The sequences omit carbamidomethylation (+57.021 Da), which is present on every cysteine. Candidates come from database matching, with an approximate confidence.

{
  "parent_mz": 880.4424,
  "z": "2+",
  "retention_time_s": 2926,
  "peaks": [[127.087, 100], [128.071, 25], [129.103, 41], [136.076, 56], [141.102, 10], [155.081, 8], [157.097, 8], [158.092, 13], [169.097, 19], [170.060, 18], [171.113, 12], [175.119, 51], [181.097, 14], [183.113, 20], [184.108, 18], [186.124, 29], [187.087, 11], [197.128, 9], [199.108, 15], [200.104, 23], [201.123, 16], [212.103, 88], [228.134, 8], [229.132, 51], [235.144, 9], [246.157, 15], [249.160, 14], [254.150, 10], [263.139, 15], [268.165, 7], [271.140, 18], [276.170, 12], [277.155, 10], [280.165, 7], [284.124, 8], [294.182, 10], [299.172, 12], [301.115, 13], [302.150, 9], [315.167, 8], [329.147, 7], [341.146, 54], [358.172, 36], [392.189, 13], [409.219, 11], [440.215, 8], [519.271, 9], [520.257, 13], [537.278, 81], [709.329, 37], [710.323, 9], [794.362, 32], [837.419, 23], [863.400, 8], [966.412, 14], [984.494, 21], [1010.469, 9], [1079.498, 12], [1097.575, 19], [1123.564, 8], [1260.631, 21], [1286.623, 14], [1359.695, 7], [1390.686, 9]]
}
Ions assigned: {"y1-NH3": 158.09, "y1": 175.12, "b4": 299.17, "y4-H2O": 519.27, "y4-NH3": 520.26, "y4": 537.28, "y6": 794.36, "y8": 966.41, "y9": 1079.50, "y12": 1390.69}
Likeliest peptide: AAVGAPTILGDCPFSQR, probability 0.90
Calculated mass: 1758.8723 Da; Error: -1.2 ppm; Share of listed intensity explained: 19%; Bond coverage: 7 of 16; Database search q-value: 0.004; Observed mass: 1758.870 Da; Residues the ladder does not order: A1-G4, P6-I8, G10-D11, C12-P13, F14-Q16

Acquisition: Digestion of the proteins employed trypsin. Fragment ions were generated by HCD.